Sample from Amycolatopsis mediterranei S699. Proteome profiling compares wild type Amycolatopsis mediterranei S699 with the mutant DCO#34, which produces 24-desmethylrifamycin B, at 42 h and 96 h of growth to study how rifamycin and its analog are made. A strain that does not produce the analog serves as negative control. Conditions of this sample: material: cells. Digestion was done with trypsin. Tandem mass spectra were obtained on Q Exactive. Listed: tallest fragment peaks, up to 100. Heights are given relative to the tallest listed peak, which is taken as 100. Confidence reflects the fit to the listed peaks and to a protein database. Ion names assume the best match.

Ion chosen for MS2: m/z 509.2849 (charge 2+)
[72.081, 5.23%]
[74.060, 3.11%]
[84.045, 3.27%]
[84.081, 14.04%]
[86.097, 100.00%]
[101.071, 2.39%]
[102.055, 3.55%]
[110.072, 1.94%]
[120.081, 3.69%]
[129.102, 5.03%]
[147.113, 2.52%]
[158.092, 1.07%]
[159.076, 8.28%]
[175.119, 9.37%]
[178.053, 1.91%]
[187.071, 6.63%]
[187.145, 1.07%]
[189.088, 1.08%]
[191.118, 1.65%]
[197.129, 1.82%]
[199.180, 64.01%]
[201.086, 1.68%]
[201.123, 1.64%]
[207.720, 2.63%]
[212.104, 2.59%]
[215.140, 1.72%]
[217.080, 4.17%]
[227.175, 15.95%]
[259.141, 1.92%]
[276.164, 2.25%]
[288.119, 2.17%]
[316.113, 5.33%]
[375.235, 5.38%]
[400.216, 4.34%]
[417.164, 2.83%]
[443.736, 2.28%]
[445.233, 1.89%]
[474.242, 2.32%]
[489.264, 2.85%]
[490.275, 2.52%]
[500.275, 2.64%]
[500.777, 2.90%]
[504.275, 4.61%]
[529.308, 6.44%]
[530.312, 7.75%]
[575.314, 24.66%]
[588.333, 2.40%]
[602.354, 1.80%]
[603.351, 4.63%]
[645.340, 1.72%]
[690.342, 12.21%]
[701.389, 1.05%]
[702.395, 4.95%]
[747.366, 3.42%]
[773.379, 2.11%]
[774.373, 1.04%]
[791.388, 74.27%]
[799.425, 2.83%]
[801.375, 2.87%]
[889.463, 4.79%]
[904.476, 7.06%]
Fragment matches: 175.119 y1 | 276.164 y2 | 375.235 y3 | 504.275 y4 | 575.314 y5 | 690.342 y6 | 791.388 y7 | 904.476 y8 | 227.175 b2 | 158.092 y1-NH3 | 259.141 y2-NH3 | 773.379 y7-H2O | 443.736 y8-H2O^2+ | 199.180 a2 | 500.275 p-H2O^2+ | 159.076 DA-CO internal | 187.071 DA internal | 187.145 IT-CO internal | 189.088 TD-CO internal | 197.129 IT-H2O internal | 201.086 AE internal | 201.123 VT internal | 215.140 IT internal | 217.080 TD internal | 288.119 TDA internal | 316.113 DAE internal | 417.164 TDAE internal | 72.081 immonium V | 74.060 immonium T | 84.045 immonium E-H2O | 86.097 immonium L/I | 102.055 immonium E | 500.777 p-H2O^2+ M+1
Interpretation: IITDAEVTR
Confidence: near certain
Could also be: nothing close
PTMs: none
Elemental formula: C43H76N12O16
Theoretical neutral mass: 1016.5502 Da
Mass error: +4.9 ppm
Intensity explained: 80%
Cleavages seen: 8 of 8
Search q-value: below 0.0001
Protein match: Ferredoxin--NADP reductase (RAM_41420, A0A9R0UDB2)
Precursor neutral mass: 1016.555 Da
Order taken from the database: none